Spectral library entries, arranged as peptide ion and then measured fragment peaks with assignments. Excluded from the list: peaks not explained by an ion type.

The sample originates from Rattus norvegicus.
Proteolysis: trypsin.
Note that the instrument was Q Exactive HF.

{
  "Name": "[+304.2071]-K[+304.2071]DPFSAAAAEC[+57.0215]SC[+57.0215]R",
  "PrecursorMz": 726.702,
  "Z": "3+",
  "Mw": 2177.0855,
  "mz_values": [175.119, 582.212, 711.255, 782.292, 852.543, 853.329, 924.366, 995.403, 1068.670, 1082.436, 1096.665, 1183.697, 1254.733, 1309.533, 1325.772, 1326.557, 1396.809, 1441.584, 1467.846, 1596.889],
  "intensity_values": [5, 7, 3, 6, 53, 8, 10, 8, 4, 14, 6, 4, 6, 4, 9, 100, 7, 8, 4, 4],
  "ann": ["y1", "y4", "y5", "y6", "b2", "y7", "y8", "y9", "a4", "y10", "b4", "b5", "b6", "y12-NH3", "b7", "y12", "b8", "y13", "b9", "b10"]
}
How sure: confident

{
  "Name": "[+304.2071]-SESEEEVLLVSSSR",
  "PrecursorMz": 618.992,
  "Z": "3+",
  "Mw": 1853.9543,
  "mz_values": [158.092, 175.119, 185.165, 199.180, 213.160, 227.175, 241.082, 245.124, 259.092, 262.151, 332.156, 349.183, 392.246, 419.188, 436.215, 517.272, 521.289, 535.283, 590.310, 608.321, 630.357, 648.367, 709.369, 719.353, 737.364, 761.451, 838.411, 848.394, 860.520, 866.406, 967.454, 977.438, 989.562, 995.449, 1094.517, 1207.601],
  "intensity_values": [4, 9, 5, 4, 4, 4, 8, 6, 13, 3, 4, 10, 4, 5, 32, 4, 15, 54, 9, 17, 3, 60, 5, 10, 48, 50, 4, 5, 14, 56, 9, 4, 7, 100, 27, 5],
  "ann": ["y1-NH3", "y1", "internal VL-CO", "internal LL-CO", "internal VL", "internal LL", "internal EE-H2O", "y2-NH3", "internal EE", "y2", "y3-NH3", "y3", "b1", "y4-NH3", "y4", "y5-H2O", "b2", "y5", "b3-H2O", "b3", "y6-H2O", "y6", "a4", "b4-H2O", "b4", "y7", "a5", "b5-H2O", "y8", "b5", "a6", "b6-H2O", "y9", "b6", "b7", "b8"]
}
How sure: confident

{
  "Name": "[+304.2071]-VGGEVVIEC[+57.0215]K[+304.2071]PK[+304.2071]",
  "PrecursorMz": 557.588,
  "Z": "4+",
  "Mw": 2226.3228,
  "mz_values": [243.134, 305.215, 404.283, 451.320, 461.305, 518.326, 548.373, 593.340, 619.374, 647.369, 718.443, 722.384, 746.437, 835.465, 845.506, 958.593, 980.676, 1140.706, 1251.738, 1269.748, 1382.833, 1481.902],
  "intensity_values": [4, 17, 9, 19, 7, 6, 84, 6, 7, 86, 9, 6, 100, 5, 54, 3, 11, 25, 6, 35, 33, 9],
  "ann": ["internal IE", "tag ion", "b1", "y1", "b2", "b3", "y2", "internal C[+57.0215]K[+304.2071]", "a4", "b4", "a5", "internal EC[+57.0215]K[+304.2071]", "b5", "internal IEC[+57.0215]K[+304.2071]", "b6", "b7", "y3", "y4", "y5-H2O", "y5", "y6", "y7"]
}
How sure: confident